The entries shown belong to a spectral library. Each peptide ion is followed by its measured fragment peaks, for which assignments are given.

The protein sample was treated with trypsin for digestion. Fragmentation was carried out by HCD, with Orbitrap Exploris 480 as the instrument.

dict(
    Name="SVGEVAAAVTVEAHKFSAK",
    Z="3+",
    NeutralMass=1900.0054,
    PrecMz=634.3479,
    Mz=[114.092, 120.081, 129.103, 143.083, 143.119, 147.114, 159.078, 159.114, 171.114, 187.074, 187.109, 201.124, 214.119, 242.151, 244.130, 258.109, 258.145, 285.193, 286.141, 305.183, 313.189, 345.178, 355.163, 357.177, 373.173, 383.194, 414.237, 428.215, 444.246, 452.253, 454.232, 471.259, 472.248, 499.253, 559.308, 571.313, 580.352, 598.322, 608.840, 628.342, 644.360, 679.879, 681.370, 699.372, 706.382, 706.890, 715.398, 718.402, 727.898, 764.931, 788.447, 829.454, 848.965, 857.965, 899.481, 917.488, 1016.559, 1117.607, 1216.673, 1287.714, 1289.703, 1358.749, 1429.781, 1430.796],
    height=[3.3, 1.9, 2.2, 1.8, 1.9, 1.7, 2.6, 100.0, 3.0, 8.4, 27.6, 1.9, 4.3, 3.1, 7.6, 1.5, 1.6, 2.4, 11.8, 3.0, 5.5, 2.8, 3.0, 5.3, 6.9, 2.3, 1.6, 6.0, 1.7, 5.2, 3.0, 2.3, 2.3, 9.5, 5.2, 1.5, 4.4, 4.1, 4.8, 1.8, 7.6, 11.7, 2.9, 1.8, 1.8, 2.0, 24.4, 2.4, 2.7, 11.8, 6.3, 2.5, 4.2, 41.5, 1.9, 10.7, 8.9, 29.5, 14.1, 9.0, 1.9, 5.3, 1.9, 2.4],
    label=["", "Imm-F", "y(1)-H2O", "int(AA)", "int(VA-CO)", "y(1)", "int(SA)", "a(2)", "int(VA)", "int(GE)", "b(2)", "y(2)-NH3", "int(AAA)", "int(VAA)", "b(3)", "", "", "", "int(VGE)", "y(3)", "int(VAAA)", "a(4)", "b(4)-H2O", "int(GEVA)", "b(4)", "", "", "", "a(5)", "y(4)", "b(5)-H2O", "", "b(5)", "", "y(10)(2+)", "", "y(5)", "", "y(11)(2+)", "p-H2O(3+)", "y(12)(2+)", "y(13)(2+)", "", "", "", "y(14)-NH3(2+)", "y(14)(2+)", "", "", "y(15)(2+)", "y(7)", "y(16)(2+)", "y(17)-H2O(2+)", "y(17)(2+)", "y(8)-H2O", "y(8)", "y(9)", "y(10)", "y(11)", "y(12)", "", "y(13)", "y(14)", "y(14) isotope"]
)
Probability correct: 99%

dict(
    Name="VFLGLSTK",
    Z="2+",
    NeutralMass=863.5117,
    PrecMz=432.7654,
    Mz=[120.081, 129.103, 130.087, 136.076, 143.119, 147.114, 157.098, 167.083, 171.114, 173.130, 175.120, 185.093, 185.166, 201.124, 204.135, 213.162, 219.151, 230.152, 233.166, 247.145, 248.163, 249.129, 249.163, 280.168, 284.199, 298.176, 300.194, 318.183, 335.193, 341.183, 353.221, 371.232, 395.231, 397.230, 398.250, 420.235, 421.254, 448.279, 450.271, 454.271, 466.269, 467.271, 468.280, 472.277, 479.299, 505.301, 505.394, 514.817, 565.340, 566.341, 568.334, 600.376, 618.256, 618.386, 666.326, 678.421, 679.428, 696.390, 747.440, 748.448, 765.455, 765.620, 766.457, 766.636],
    height=[67.6, 17.1, 12.0, 3.5, 3.2, 20.9, 26.4, 10.0, 5.1, 4.6, 6.3, 29.0, 2.6, 7.8, 2.4, 2.6, 63.9, 6.9, 4.8, 26.8, 26.7, 2.3, 8.2, 6.7, 6.0, 8.7, 6.1, 6.2, 20.6, 4.4, 4.2, 10.6, 12.3, 7.1, 2.4, 2.8, 2.9, 7.9, 2.3, 2.3, 16.0, 17.8, 6.5, 2.7, 2.9, 51.5, 3.3, 5.8, 12.3, 25.3, 4.0, 6.5, 2.5, 100.0, 5.2, 7.6, 29.4, 3.1, 2.4, 6.8, 50.1, 3.6, 95.9, 3.7],
    label=["Imm-F", "y(1)-H2O", "y(1)-NH3", "", "int(LG-CO)", "y(1)", "", "", "int(LG)", "int(LS-CO)", "", "", "", "int(LS)", "", "", "a(2)", "y(2)-H2O", "", "b(2)", "y(2)", "", "", "", "int(LGL)", "", "", "int(FLG)", "y(3)", "", "", "int(LGLS)", "", "", "", "", "", "y(4)", "", "", "", "", "", "", "", "y(5)", "", "", "", "", "", "y(6)-H2O", "", "y(6)", "", "", "", "", "y(7)-H2O", "", "y(7)", "", "", ""]
)
Probability correct: 99%